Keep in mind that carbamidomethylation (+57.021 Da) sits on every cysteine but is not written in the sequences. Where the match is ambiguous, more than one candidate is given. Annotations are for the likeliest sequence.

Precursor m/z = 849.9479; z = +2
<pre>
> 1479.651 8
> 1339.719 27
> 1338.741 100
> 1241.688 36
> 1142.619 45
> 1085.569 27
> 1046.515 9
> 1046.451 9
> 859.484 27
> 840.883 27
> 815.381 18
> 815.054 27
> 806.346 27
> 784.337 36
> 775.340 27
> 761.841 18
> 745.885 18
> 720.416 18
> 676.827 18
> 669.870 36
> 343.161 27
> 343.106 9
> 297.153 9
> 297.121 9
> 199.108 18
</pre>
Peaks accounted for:
199.108 internal TP
343.161 b4-H2O
669.870 y13 2+
859.484 y8
1085.569 y10
1142.619 y11
1241.688 y12
1338.741 y13
Top hit: ATSTPVGPEVAIESNVK
Conf.: good
Alternative assignments: n/a
Explained intensity: 50%; Stretches of unproven order: A1-T4, P8-E9, V10-K17

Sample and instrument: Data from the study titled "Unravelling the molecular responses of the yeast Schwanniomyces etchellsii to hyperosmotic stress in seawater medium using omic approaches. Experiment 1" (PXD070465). The digesting enzyme was trypsin. MS used: TripleTOF 6600+.